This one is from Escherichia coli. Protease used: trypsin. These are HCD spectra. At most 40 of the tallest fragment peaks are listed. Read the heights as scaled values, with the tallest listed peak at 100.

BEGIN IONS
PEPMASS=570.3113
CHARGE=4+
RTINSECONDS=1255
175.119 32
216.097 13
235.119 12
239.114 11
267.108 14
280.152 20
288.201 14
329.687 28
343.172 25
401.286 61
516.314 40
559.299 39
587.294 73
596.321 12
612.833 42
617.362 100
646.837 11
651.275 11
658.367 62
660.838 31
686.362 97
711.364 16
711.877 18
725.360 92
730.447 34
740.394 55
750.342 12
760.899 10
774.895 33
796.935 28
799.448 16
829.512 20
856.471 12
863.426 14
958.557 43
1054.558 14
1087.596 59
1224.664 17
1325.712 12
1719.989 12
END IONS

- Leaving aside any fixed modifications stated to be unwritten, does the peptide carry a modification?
  No, there is none to report.

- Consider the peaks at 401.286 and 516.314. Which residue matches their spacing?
  The difference is 115.028, which corresponds to aspartate (D), residue mass 115.027.

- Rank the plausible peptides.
  - GERPFVLGPTHEEVITDLIR | 0.99

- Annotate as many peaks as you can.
  y1 +R	175.119
y2 +I	288.201
y3 +L	401.286
y4 +D	516.314
y5 +T	617.362
y6 +I	730.447
y7 +V	829.512
y8 +E	958.557
y9 +E	1087.596
y10 +H	1224.664
y10^2+	612.833
y11 +T	1325.712
y12^2+ +P	711.877
y13^2+ +G	740.394
y14^2+ +L	796.935
b3 +GER	343.172
b5 +PF	587.294
b6 +V	686.362
b7 +L	799.448
b8 +G	856.471
b10 +PT	1054.558
b11^2+ +H	596.321
b12^2+ +E	660.838
b13^2+ +E	725.360
b14^2+ +V	774.895
a5	559.299
a6	658.367
internal-TH	239.114
internal-HE	267.108